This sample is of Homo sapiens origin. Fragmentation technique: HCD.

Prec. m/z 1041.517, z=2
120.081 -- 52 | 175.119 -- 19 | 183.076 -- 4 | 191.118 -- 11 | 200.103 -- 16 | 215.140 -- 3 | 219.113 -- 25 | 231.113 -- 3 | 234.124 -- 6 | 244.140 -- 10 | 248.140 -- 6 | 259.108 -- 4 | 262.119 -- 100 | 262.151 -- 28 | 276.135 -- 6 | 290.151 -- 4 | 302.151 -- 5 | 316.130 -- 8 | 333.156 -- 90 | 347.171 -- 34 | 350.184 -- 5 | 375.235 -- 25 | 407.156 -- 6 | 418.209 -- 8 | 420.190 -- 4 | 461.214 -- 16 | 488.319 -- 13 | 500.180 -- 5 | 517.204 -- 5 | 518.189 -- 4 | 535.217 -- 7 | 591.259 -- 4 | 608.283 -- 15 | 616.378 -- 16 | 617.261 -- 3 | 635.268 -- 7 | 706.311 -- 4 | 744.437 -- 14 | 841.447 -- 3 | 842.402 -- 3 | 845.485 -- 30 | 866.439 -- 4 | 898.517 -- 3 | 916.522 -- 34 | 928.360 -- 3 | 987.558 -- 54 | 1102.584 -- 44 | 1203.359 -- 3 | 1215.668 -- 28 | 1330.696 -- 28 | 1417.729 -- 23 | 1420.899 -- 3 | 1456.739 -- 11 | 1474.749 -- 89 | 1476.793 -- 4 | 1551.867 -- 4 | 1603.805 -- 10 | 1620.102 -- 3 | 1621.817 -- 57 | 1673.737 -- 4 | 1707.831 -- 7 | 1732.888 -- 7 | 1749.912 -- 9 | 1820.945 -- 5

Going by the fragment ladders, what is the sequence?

The neutral mass of the precursor (m/z 1041.517, 2+) is 2081.019 Da.

y-ion series, C-terminus onward, starting at 19.018 (water plus a proton):
y1 175.119: +156.101 = R
y2 262.151: +87.032 = S
y3 375.235: +113.084 = L/I
y4 488.319: +113.084 = L/I
y5 616.378: +128.059 = Q
y6 744.437: +128.059 = Q
y7 845.485: +101.048 = T
y8 916.522: +71.037 = A
y9 987.558: +71.036 = A
y10 1102.584: +115.026 = D
y11 1215.668: +113.084 = L/I
y12 1330.696: +115.028 = D
y13 1417.729: +87.033 = S
y14 1474.749: +57.020 = G
y15 1621.817: +147.068 = F
The last y ion falls 460.21 short of MH+, which corresponds to a gap that this step does not resolve

b ions: N-terminus first, starting mass one proton (1.007):
b2 262.119: +261.112 = possibly F + N
b3 333.156: +71.037 = A
b4 461.214: +128.058 = Q
b5 608.283: +147.069 = F

What the steps support is [261.112]AQFGSDLDAATQQLLSR; they leave the rest open. Leu and Ile weigh the same, so both are written L.

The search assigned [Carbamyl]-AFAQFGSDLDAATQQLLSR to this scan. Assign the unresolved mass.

261.112: [Carbamyl]-AF, 261.111 by calculation
Peptide mass: 2081.018 Da (calculated).

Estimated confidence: confident
Peak labels: 120.081 (immonium F), 175.119 (y(1)), 191.118 (int FA-CO), 200.103 (int AQ), 219.113 (int FA), 234.124 (a(2)), 244.140 (y(2)-H2O), 248.140 (int QF-CO), 262.119 (b(2)), 262.151 (y(2)), 276.135 (int QF), 333.156 (b(3)), 347.171 (int FAQ), 375.235 (y(3)), 407.156 (int FGSD), 420.190 (int QFGS), 461.214 (b(4)), 488.319 (y(4)), 591.259 (b(5)-NH3), 608.283 (b(5)), 616.378 (y(5)), 744.437 (y(6)), 845.485 (y(7)), 866.439 (y(16)-H2O++), 898.517 (y(8)-H2O), 916.522 (y(8)), 987.558 (y(9)), 1102.584 (y(10)), 1215.668 (y(11)), 1330.696 (y(12)), 1417.729 (y(13)), 1456.739 (y(14)-H2O), 1474.749 (y(14)), 1603.805 (y(15)-H2O), 1621.817 (y(15))